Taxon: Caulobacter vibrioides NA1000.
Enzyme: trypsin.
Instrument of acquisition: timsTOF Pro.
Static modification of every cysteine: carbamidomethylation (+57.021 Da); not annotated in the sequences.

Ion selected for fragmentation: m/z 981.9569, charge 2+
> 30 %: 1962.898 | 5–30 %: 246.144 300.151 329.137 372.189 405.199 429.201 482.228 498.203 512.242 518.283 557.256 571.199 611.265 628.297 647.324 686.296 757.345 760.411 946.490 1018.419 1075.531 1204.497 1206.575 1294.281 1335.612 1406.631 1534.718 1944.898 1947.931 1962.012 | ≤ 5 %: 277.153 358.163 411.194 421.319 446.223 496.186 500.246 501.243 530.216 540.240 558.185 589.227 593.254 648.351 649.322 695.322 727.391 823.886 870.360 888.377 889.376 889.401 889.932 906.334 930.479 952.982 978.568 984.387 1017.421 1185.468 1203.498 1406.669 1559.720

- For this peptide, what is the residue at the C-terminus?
  K, that is, lysine.

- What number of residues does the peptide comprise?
  The peptide is 16 residues long.

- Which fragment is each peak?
  405.199: y3 +EEK
518.283: y4 +L
647.324: y5 +E
760.411: y6 +L
946.490: y7 +W
1075.531: y8 +E
1206.575: y9 +M
1335.612: y10 +E
1406.669: y11 +A
1534.718: y12 +Q
300.151: b3 +ADL
429.201: b4 +E
557.256: b5 +Q
628.297: b6 +A
757.345: b7 +E
888.377: b8 +M
1017.421: b9 +E
1203.498: b10 +W
695.322: y11-17^2
411.194: b4-18
611.265: b6-17
870.360: b8-18
1962.898: p
358.163: internal DLE

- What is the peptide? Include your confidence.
  ADLEQAEMEWLELEEK - 0.99

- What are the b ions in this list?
  b3, b4, b5, b6, b7, b8, b9 and b10.

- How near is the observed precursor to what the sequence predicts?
  Against the calculated m/z of 981.9537, the error is +3.3 ppm.

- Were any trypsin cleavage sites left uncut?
  None present.